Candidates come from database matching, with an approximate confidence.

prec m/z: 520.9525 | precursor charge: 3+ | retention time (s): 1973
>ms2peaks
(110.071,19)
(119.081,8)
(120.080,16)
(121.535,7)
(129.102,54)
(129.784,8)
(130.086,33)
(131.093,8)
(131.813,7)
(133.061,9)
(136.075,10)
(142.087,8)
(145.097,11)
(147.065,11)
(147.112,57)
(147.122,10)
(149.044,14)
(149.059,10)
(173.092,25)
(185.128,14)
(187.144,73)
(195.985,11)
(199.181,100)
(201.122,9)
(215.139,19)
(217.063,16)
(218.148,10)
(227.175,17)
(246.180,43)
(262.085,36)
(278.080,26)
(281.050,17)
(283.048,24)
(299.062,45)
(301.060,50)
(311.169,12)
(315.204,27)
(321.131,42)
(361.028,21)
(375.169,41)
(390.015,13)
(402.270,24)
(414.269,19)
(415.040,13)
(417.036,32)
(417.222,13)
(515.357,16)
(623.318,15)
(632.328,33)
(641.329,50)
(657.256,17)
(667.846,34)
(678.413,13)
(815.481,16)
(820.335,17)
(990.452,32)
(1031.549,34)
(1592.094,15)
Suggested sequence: IIATMSEHYIGVVK, probability 0.99
Formula: C71H117N17O20S | Calculated monoisotopic mass: 1559.8382 Da | Explained intensity: 37% | Bond coverage: 9 of 13 | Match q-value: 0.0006 | Protein: LUD domain-containing protein (HMP0721_2472, E6MKD6) | Residues: 109-122 | Order taken from the database: T4-M5, S6-E7, G11-V12
Annotation:
ion	m/z
immonium H	110.07
y1-H2O	129.10
y1-NH3	130.09
immonium Y	136.08
y1	147.11
a2	199.18
b2	227.18
y2	246.18
y4	402.27
y5	515.36
y11-H2O++	623.32
y11++	632.33
y12++	667.85
y6	678.41
y7	815.48
y9	1031.55

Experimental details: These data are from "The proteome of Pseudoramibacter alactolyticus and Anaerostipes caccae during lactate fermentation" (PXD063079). The study covers Anaerostipes caccae and Pseudoramibacter alactolyticus. Sample details: material: cells; time: mid-exponential phase. Protease used: trypsin. Precursors were fragmented using HCD; instrument: Q Exactive.